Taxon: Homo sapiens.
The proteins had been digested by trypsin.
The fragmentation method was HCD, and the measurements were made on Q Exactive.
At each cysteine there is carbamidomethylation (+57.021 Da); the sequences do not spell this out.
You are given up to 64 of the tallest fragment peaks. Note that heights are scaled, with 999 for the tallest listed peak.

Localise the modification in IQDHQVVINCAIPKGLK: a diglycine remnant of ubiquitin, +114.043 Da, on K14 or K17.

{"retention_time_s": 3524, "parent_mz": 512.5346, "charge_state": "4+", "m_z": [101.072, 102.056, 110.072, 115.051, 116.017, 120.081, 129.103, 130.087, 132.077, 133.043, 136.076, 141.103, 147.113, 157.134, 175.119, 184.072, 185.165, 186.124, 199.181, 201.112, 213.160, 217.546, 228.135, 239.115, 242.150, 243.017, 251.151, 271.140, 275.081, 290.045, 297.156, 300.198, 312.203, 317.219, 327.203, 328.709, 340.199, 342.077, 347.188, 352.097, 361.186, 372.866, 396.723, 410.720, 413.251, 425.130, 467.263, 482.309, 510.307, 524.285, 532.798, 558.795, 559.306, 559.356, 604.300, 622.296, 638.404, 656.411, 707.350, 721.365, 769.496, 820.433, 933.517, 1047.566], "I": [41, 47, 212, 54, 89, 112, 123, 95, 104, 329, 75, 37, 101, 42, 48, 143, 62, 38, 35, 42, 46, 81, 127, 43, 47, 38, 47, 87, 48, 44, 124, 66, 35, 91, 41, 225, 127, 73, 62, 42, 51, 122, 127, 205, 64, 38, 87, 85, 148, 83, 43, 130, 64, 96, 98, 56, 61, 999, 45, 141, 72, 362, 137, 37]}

Result: site K14, IQDHQVVINCAIPK(gg)GLK. Ion evidence (y1 at 147.113 and y3 at 317.219) fits K14, not K17.

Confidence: 99%
Peak assignments:
* 147.11 = y1
* 317.22 = y3
* 559.36 = y4
* 656.41 = y5
* 328.71 = y5^2
* 769.50 = y6
* 242.15 = b2
* 622.30 = b5
* 721.37 = b6
* 361.19 = b6^2
* 820.43 = b7
* 410.72 = b7^2
* 933.52 = b8
* 467.26 = b8^2
* 1047.57 = b9
* 524.29 = b9^2
* 604.30 = b10^2
* 129.10 = y1-H2O
* 130.09 = y1-NH3
* 185.17 = int. VI-CO
* 213.16 = int. VI
* 228.14 = int. QV
* 275.08 = int. NC
* 312.20 = int. PK(gg)-CO
* 327.20 = int. QVV
* 340.20 = int. PK(gg)
* 413.25 = int. K(gg)GL
* 510.31 = int. IPK(gg)G
* 101.07 = immonium Q
* 110.07 = immonium H
* 133.04 = immonium C(cam)